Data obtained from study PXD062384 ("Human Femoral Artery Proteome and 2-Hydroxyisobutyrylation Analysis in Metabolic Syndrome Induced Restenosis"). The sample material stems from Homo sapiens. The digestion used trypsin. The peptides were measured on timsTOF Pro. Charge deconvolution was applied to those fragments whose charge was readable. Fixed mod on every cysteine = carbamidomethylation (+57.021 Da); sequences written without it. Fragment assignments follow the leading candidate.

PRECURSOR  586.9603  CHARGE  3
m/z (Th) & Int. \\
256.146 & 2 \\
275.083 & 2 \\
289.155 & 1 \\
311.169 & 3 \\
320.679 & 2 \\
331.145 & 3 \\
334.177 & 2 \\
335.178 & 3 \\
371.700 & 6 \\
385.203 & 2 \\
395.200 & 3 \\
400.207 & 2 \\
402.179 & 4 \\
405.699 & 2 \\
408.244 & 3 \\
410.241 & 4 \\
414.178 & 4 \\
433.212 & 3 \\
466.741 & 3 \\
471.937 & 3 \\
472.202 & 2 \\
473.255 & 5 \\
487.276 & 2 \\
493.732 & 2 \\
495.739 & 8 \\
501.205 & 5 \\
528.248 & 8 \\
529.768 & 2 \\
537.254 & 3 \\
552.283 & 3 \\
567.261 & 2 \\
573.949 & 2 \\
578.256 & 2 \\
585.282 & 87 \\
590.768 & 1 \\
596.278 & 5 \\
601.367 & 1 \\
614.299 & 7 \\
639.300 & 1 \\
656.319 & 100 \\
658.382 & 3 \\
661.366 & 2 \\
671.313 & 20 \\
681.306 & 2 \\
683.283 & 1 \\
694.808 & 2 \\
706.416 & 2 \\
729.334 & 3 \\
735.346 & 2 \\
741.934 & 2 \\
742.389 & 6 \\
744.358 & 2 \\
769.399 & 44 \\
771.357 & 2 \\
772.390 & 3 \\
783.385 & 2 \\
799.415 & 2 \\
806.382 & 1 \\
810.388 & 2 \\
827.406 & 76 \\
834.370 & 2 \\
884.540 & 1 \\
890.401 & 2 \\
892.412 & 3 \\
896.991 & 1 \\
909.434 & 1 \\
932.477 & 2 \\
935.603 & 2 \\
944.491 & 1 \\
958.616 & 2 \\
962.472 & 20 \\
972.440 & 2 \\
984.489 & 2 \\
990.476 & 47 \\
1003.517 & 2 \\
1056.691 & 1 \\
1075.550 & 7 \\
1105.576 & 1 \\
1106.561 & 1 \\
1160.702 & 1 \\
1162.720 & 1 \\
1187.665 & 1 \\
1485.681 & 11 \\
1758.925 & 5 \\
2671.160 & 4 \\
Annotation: internal-GCL (331.145); internal-GYL (334.177); y7 2+ (385.203); internal-LAGC (402.179); b3 (414.178); y8 2+ (466.741); b9 2+ (495.739); b4 (501.205); b10 2+ (552.283); y5 (585.282); b5-H2O (596.278); b5 (614.299); y6 (656.319); b6 (671.313); y7 (769.399); a8 (799.415); b8 (827.406); y8 (932.477); a9 (962.472); b9-H2O (972.440); b9 (990.476)
Call: FEHSLGVGYLAGCLVH - 99%
Mods: only the fixed ones
Formula: C80H119N21O22S
Cleavages seen: 8 of 15
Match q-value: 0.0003
Protein: Deoxynucleoside triphosphate triphosphohydrolase SAMHD1 (SAMHD1, Q9Y3Z3)
Position in protein: 165-180
Species: Homo sapiens
Measured neutral mass: 1757.859 Da
Order not fixed by the main ion series: F1-H3, V7-G8, G12-H16